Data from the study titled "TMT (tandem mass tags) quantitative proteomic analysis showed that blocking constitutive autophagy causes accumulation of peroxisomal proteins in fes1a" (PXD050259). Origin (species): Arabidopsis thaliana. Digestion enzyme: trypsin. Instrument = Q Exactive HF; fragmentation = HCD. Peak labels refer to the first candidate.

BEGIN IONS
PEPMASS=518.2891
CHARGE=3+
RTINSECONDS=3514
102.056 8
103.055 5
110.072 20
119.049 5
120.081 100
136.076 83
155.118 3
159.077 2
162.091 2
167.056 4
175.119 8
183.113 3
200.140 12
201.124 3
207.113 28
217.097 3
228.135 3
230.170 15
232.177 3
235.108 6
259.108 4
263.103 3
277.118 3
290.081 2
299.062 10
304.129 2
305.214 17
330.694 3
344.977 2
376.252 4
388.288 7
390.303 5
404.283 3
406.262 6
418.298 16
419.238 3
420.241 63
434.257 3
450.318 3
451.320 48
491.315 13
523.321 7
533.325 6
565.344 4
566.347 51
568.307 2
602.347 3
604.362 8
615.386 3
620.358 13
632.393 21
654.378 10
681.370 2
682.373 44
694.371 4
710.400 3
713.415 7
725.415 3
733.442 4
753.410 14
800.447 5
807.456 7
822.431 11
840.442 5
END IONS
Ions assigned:
immonium F	120.081
immonium Y	136.076
b_1	420.241
y_2	566.347
y_1	451.320
b_3	682.373
internal-YA-CO	207.113
whole tag	305.214
b_4	753.410
a_2	491.315
b_5-H2O	822.431
a_3	654.378
y_3	713.415
internal-YA	235.108
y_4	800.447
b_5	840.442
internal-FD	263.103
a_4	725.415
internal-AS	159.077
Match: (+304.21)-DVYASFDK(+304.21) (prob. 99%)
Molecular formula: C59[13C]14H111N11[15N]4O21
Calculated mass: 1551.8430 Da
Mass error: +1.6 ppm
Matched intensity: 66%
Cleavages seen: 6 of 7
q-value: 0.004